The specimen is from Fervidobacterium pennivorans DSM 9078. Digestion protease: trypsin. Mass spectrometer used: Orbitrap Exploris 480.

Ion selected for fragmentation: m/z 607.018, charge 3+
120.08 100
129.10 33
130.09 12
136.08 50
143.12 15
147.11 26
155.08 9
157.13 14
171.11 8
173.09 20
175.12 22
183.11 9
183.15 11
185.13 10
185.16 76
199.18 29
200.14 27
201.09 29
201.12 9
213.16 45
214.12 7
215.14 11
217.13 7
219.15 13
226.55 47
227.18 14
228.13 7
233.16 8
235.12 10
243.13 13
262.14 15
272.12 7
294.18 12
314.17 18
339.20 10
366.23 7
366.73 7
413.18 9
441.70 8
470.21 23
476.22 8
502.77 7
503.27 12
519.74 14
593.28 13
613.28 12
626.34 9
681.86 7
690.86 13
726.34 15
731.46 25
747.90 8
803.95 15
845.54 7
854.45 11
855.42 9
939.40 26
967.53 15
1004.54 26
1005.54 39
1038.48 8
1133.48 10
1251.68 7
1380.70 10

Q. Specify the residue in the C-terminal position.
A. Lysine [K].

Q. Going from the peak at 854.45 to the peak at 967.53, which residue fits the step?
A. Taking the difference yields 113.08, in agreement with leucine or isoleucine (L/I), residue mass 113.08.

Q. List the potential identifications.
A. IVLIENGILKGYMIDK
Confidence: 0.99

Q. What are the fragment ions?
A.
| m/z | ion |
|---|---|
| 129.10 | y1-H2O+ |
| 130.09 | y1-NH3+ |
| 136.08 | imm(Y) |
| 147.11 | y1+ |
| 185.16 | a2+ |
| 213.16 | b2+ |
| 262.14 | y2+ |
| 626.34 | y11++ |
| 681.86 | y12-H2O++ |
| 690.86 | y12++ |
| 803.95 | y14++ |
| 854.45 | y7+ |
| 967.53 | y8+ |
| 1251.68 | y11+ |
| 1380.70 | y12+ |

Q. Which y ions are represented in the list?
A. y1, y2, y7, y8, y11, y12 and y14.

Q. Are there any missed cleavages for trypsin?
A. 1 altogether: after K10.